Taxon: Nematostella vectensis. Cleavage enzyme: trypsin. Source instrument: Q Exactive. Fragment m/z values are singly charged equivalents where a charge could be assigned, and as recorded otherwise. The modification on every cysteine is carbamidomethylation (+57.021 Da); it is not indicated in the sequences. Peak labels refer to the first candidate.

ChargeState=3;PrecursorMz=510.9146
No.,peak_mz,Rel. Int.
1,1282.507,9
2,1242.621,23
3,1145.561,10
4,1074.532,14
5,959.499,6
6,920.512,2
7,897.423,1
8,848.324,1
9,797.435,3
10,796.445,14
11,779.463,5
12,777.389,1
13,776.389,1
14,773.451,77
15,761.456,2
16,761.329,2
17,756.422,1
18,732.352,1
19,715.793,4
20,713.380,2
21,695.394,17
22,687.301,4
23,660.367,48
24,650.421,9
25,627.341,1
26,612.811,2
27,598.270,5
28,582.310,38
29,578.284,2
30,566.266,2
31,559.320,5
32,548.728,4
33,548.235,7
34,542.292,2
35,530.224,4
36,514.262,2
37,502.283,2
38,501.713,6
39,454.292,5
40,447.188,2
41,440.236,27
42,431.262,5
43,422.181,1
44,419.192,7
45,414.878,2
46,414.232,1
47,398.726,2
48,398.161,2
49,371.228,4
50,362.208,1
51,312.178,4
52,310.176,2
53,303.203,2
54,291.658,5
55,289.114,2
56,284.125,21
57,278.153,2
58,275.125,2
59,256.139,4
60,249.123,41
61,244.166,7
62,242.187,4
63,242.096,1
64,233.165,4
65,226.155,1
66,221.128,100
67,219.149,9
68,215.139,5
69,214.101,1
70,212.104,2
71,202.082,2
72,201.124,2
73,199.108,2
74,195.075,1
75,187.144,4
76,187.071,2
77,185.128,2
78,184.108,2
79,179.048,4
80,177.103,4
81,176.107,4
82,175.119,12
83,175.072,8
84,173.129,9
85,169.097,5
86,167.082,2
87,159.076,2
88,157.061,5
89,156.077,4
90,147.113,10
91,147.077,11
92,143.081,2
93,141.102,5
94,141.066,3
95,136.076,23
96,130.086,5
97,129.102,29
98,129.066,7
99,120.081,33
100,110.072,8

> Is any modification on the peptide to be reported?
No reportable modification.

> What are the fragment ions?
- y6, 582.310
- y4, 440.236
- immonium Y, 136.076
- y12, 1242.621
- int PAD, 284.125
- y7, 695.394
- y10, 1074.532
- y8, 796.445
- y1, 175.119
- a2, 147.077
- y11, 1145.561
- immonium H, 110.072
- b2, 175.072
- int PADYT, 548.235
- y9, 959.499
- y6^2+, 291.658
- b2-18, 157.061
- y5^2+, 256.139
- y2, 312.178
- y12-18^2+, 612.811
- int PADY, 447.188
- y8^2+, 398.726
- y12^3+, 414.878
- b3, 289.114

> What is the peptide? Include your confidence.
1. SSNPADYTLAAGAHR | almost certain, 99%